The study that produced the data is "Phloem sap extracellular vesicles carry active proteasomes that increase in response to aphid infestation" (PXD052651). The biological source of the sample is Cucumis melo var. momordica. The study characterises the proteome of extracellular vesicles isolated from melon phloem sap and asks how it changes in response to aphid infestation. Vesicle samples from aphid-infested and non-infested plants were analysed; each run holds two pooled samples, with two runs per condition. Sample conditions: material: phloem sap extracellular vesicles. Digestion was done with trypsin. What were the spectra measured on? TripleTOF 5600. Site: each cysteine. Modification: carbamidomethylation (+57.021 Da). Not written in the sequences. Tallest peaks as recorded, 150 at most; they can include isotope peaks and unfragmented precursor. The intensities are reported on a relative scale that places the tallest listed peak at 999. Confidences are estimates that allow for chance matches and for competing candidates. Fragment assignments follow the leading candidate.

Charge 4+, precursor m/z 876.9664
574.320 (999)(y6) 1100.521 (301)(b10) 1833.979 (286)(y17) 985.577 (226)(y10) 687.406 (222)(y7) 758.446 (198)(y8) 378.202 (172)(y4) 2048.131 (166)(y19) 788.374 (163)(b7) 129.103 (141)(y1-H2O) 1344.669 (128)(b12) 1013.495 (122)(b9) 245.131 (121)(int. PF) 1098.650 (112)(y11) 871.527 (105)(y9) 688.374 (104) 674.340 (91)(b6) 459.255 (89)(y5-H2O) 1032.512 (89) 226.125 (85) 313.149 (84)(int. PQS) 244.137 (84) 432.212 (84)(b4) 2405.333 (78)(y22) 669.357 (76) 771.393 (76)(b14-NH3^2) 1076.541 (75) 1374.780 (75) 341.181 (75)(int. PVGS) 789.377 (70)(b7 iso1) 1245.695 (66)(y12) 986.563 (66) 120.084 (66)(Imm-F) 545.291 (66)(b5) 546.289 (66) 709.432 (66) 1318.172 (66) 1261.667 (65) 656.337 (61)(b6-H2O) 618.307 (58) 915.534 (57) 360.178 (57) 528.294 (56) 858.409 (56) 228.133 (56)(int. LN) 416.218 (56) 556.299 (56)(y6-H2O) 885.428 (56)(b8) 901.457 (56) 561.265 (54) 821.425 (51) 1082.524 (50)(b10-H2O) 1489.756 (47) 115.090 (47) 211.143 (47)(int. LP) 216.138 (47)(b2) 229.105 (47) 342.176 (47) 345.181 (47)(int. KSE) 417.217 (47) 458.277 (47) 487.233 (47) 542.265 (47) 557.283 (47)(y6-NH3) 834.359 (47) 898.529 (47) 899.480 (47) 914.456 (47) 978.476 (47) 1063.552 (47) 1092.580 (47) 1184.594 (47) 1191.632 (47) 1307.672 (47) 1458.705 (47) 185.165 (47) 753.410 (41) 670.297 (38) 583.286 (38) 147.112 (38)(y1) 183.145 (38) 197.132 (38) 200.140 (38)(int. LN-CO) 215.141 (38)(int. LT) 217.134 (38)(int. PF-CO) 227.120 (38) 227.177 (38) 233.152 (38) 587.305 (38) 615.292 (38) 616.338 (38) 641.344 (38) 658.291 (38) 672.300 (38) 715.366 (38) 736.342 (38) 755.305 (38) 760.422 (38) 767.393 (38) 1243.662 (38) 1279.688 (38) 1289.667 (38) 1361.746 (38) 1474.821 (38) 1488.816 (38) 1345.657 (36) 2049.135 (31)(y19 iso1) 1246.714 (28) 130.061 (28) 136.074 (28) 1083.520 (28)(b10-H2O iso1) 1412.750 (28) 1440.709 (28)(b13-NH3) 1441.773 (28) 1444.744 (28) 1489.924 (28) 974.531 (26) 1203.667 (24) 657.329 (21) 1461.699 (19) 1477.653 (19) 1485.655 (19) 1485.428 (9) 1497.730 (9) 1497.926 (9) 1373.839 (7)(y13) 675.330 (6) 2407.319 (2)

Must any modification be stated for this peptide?
No, none.

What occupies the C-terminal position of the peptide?
Residue: lysine (K).

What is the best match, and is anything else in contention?
SKSEIENPQSPFLTLDMVDKFLNLALPVGSSK - 0.99

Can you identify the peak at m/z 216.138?
m/z: 216.138 | Ion: b2 | Description: the first 2 residues (SK), charge 1+

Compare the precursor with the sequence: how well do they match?
Calculation gives m/z 876.9628, hence an error of +4.1 ppm.

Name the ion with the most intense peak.
mz=574.320; ion=y6; description=the last 6 residues (PVGSSK), charge 1+